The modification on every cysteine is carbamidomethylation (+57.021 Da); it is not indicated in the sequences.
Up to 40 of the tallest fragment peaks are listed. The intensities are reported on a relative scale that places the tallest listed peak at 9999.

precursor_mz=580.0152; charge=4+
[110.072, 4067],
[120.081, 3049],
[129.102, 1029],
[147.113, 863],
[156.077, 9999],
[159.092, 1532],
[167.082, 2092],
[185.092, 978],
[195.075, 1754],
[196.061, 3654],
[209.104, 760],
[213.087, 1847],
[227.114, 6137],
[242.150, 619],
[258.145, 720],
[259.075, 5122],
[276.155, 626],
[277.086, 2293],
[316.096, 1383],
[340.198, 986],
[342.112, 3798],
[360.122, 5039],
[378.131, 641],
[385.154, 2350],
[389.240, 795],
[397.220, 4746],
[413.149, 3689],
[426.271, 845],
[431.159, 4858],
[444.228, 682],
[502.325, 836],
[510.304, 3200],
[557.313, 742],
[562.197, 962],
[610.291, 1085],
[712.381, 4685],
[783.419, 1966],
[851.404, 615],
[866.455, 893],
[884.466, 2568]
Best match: HGDCHKPTM[Oxidation]DTADFWLLEK
Confidence in the match: low, 60%
Close rivals: nothing close
Fragment matches: 147.113: y(1), 276.155: y(2), 389.240: y(3), 502.325: y(4), 129.102: y(1)-H2O, 258.145: y(2)-H2O, 610.291: y(10)-H2O++, 110.072: imm. H, 120.081: imm. F, 159.092: imm. W

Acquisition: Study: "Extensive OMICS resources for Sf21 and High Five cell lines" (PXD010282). Species in the dataset: Spodoptera frugiperda and Trichoplusia ni. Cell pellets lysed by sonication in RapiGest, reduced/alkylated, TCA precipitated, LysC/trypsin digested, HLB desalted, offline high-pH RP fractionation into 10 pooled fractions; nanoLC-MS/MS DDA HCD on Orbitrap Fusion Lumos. The sample: strain: Sf21; material: cells; extract: tryptic peptides, high pH reversed-phase prefractionated; method: MaxQuant Andromeda peak list, HCD FTMS. Proteins were digested with trypsin. The software merged each recognised isotope cluster into one peak at charge 1.